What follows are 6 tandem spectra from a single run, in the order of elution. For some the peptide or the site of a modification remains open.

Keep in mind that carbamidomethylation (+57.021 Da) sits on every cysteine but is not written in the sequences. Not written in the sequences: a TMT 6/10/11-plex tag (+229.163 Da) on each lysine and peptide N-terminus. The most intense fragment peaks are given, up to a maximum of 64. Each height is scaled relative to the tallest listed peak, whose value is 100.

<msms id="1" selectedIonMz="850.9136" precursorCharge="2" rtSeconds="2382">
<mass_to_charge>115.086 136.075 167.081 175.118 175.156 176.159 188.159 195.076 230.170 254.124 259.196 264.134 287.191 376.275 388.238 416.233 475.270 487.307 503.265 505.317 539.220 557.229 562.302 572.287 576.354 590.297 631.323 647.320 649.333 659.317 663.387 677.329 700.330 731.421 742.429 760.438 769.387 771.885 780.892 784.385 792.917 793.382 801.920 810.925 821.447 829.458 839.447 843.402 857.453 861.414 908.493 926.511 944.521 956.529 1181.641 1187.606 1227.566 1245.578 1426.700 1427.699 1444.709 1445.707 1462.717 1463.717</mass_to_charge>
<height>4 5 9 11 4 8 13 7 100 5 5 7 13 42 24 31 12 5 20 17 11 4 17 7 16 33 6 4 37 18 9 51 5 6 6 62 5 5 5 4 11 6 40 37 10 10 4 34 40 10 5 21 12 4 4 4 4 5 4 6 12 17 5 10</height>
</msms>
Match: GESSSPS[Phospho]PSAEK (confident)
What each peak is: 230.170: cleaved tag | 259.196: a1+ | 287.191: b1+ | 376.275: y1+ | 388.238: a2+ | 416.233: b2+ | 475.270: a3+ | 487.307: y2-H2O+ | 503.265: b3+ | 505.317: y2+ | 562.302: a4+ | 572.287: b4-H2O+ | 576.354: y3+ | 590.297: b4+ | 649.333: a5+ | 659.317: b5-H2O+ | 663.387: y4+ | 677.329: b5+ | 742.429: y5-H2O+ | 760.438: y5+ | 801.920: prec-H3PO4++ | 829.458: y6-H3PO4+ | 843.402: b7-H3PO4+ | 926.511: y7-H3PO4+ | 1187.606: y10-H3PO4+ | 1227.566: b11-H3PO4+

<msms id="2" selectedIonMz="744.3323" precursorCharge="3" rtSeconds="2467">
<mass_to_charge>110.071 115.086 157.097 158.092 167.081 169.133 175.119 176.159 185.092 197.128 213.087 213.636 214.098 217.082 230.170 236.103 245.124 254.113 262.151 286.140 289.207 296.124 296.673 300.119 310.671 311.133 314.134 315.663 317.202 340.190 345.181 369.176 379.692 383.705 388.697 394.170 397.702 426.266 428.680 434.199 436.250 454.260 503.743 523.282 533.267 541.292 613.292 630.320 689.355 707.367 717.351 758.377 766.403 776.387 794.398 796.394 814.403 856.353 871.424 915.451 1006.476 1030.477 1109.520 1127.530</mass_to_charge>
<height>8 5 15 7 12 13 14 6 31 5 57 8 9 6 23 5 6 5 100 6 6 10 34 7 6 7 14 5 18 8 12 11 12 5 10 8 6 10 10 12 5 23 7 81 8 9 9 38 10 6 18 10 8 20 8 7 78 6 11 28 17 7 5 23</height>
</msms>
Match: SHS[Phospho]PSSPDPDTPSPVGDSR (leaning); SHSPSS[Phospho]PDPDTPSPVGDSR (doubtful); SHSPS[Phospho]SPDPDTPSPVGDSR (doubtful)
What each peak is (best match): 110.071: H immonium | 157.097: int. VG | 158.092: y1-NH3+ | 167.081: int. PS-H2O | 169.133: int. PV-CO | 175.119: y1+ | 185.092: int. PS | 197.128: int. PV | 213.087: int. PD | 217.082: int. DT | 230.170: cleaved tag | 245.124: y2-NH3+ | 262.151: y2+ | 286.140: int. TPS | 289.207: a1+ | 296.124: int. PDT-H2O | 300.119: int. SPD | 310.671: b4-H3PO4++ | 311.133: b3++ | 314.134: int. PDT | 315.663: y6++ | 317.202: b1+ | 369.176: int. PSSP | 394.170: b5-H2O++ | 397.702: b6-H3PO4++ | 426.266: a2+ | 434.199: y4+ | 436.250: b2-H2O+ | 454.260: b2+ | 503.743: b8-H3PO4++ | 523.282: b3-H3PO4+ | 533.267: y5+ | 613.292: y6-NH3+ | 630.320: y6+ | 707.367: b5-H3PO4+ | 717.351: y7+ | 794.398: b6-H3PO4+ | 796.394: y8-H2O+ | 814.403: y8+ | 915.451: y9+ | 1006.476: b8-H3PO4+ | 1030.477: y10+ | 1109.520: y11-H2O+ | 1127.530: y11+

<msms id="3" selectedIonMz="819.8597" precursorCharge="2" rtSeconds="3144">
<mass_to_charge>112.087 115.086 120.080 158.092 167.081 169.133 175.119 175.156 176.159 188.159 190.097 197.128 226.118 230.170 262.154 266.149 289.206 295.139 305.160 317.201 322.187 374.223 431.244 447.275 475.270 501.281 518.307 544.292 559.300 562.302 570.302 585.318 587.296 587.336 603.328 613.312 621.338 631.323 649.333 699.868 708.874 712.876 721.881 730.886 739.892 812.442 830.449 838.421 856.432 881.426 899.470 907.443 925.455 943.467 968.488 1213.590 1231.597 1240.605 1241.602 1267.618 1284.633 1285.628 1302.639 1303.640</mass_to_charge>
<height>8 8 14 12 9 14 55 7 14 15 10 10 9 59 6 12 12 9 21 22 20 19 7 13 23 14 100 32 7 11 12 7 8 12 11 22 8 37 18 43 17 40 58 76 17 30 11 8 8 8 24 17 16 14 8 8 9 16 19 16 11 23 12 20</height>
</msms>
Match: SGTSS[Phospho]PQS[Phospho]PVFR (leaning); SGTS[Phospho]SPQS[Phospho]PVFR (doubtful)
What each peak is (best match): 112.087: R-NH3 immonium | 120.080: F immonium | 158.092: y1-NH3+ | 175.119: y1+ | 230.170: cleaved tag | 289.206: a1+ | 305.160: y2-NH3+ | 317.201: b1+ | 322.187: y2+ | 374.223: b2+ | 447.275: a3+ | 475.270: b3+ | 501.281: y4-NH3+ | 518.307: y4+ | 544.292: b4-H2O+ | 562.302: b4+ | 631.323: b5-H3PO4+ | 812.442: y7-H3PO4+ | 856.432: b7-H3PO4+

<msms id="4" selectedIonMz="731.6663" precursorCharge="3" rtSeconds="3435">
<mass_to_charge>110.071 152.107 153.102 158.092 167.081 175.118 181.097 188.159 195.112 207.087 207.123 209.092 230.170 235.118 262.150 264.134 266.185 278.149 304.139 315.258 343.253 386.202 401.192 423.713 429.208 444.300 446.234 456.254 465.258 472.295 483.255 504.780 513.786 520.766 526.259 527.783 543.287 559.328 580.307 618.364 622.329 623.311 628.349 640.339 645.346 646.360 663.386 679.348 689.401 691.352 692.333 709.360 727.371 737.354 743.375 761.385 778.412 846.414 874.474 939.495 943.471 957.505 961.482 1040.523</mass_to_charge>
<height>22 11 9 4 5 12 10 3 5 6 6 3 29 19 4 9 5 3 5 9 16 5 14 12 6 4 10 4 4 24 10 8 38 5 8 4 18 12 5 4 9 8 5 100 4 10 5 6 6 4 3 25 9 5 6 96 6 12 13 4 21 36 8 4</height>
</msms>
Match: LESSDLT[Phospho]PPHS[Phospho]PPPSSR (confident)
What each peak is: 110.071: H immonium | 158.092: y1-NH3+ | 175.118: y1+ | 195.112: int. PP | 207.123: int. PH-CO | 230.170: cleaved tag | 235.118: int. PH | 262.150: y2+ | 315.258: a1+ | 343.253: b1+ | 423.713: y8-H3PO4++ | 429.208: y4-NH3+ | 444.300: a2+ | 446.234: y4+ | 472.295: b2+ | 520.766: y10-H3PO4++ | 526.259: y5-NH3+ | 543.287: y5+ | 559.328: b3+ | 618.364: a4+ | 622.329: y6-H2O+ | 623.311: y6-NH3+ | 628.349: b4-H2O+ | 640.339: y6+ | 646.360: b4+ | 709.360: y7-H3PO4+ | 743.375: b5-H2O+ | 761.385: b5+ | 846.414: y8-H3PO4+ | 874.474: b6+ | 943.471: y9-H3PO4+ | 957.505: b7-H3PO4+ | 1040.523: y10-H3PO4+

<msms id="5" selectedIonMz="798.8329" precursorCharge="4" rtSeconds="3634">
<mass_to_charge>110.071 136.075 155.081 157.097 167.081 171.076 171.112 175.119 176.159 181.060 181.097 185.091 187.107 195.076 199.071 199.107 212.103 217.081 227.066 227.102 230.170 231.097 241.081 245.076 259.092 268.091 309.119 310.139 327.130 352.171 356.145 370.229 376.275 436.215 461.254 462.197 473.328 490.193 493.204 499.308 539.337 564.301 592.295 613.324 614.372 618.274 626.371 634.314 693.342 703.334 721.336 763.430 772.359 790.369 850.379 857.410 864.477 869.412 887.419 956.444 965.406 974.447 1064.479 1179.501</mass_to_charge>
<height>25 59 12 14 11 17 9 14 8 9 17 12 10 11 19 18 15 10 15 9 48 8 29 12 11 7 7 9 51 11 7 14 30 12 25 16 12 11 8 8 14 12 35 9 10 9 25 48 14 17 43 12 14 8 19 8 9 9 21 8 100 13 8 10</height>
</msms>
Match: SGSMEEDVDTSPGGDYYTSPSS[Phospho]PTSSSR (confident)
What each peak is: 136.075: Y immonium | 155.081: int. PG | 157.097: int. SP-CO | 167.081: int. SP-H2O | 171.112: int. PT-CO | 175.119: y1+ | 181.097: int. PT-H2O | 185.091: int. SP | 199.071: int. DT-H2O | 199.107: int. PT | 212.103: int. PGG | 217.081: int. DT | 227.066: int. ED-H2O | 230.170: cleaved tag | 231.097: int. EE-CO | 241.081: int. EE-H2O | 245.076: int. ED | 259.092: int. EE | 327.130: int. PGGD | 352.171: y7-H3PO4++ | 436.215: y4+ | 461.254: b3+ | 490.193: int. PGGDY | 493.204: y9++ | 564.301: a4+ | 592.295: b4+ | 634.314: y6+ | 693.342: a5+ | 703.334: b5-H2O+ | 721.336: b5+ | 790.369: y8-H3PO4+ | 850.379: b6+ | 887.419: y9-H3PO4+ | 965.406: b7+ | 974.447: y10-H3PO4+ | 1064.479: b8+ | 1179.501: b9+

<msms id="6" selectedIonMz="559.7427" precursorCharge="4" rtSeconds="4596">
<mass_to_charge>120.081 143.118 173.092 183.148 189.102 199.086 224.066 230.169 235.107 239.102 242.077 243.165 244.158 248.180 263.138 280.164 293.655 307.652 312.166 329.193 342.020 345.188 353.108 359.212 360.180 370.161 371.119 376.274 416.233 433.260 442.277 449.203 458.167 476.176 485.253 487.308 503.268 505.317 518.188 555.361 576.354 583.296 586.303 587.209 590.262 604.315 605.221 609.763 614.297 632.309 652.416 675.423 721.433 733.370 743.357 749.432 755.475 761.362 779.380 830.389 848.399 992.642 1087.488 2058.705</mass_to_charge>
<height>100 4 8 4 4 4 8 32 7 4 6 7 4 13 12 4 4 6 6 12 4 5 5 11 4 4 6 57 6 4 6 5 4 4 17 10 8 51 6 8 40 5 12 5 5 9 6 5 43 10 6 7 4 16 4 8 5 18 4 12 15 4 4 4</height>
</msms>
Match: EGSEFS[Phospho]FS[Phospho]DGEVAEK (fairly confident); EGS[Phospho]EFSFS[Phospho]DGEVAEK (doubtful)
What each peak is (best match): 120.081: F immonium | 230.169: cleaved tag | 244.158: y2-H2O++ | 280.164: y3-NH3++ | 359.212: b1+ | 376.274: y1+ | 416.233: b2+ | 485.253: b3-H2O+ | 487.308: y2-H2O+ | 503.268: b3+ | 505.317: y2+ | 576.354: y3+ | 604.315: a4+ | 614.297: b4-H2O+ | 632.309: b4+ | 675.423: y4+ | 761.362: b5-H2O+ | 779.380: b5+ | 848.399: b6-H3PO4+

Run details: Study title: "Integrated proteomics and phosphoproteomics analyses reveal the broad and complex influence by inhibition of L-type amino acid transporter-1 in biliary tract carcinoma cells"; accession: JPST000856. The sample was prepared from Homo sapiens. Experimental condition: strain: KKU-100; material: biliary tract cancer cells; extract: IMAC phosphopeptide enrichment. The protein sample was treated with trypsin for digestion. Mass spectrometer: Q Exactive.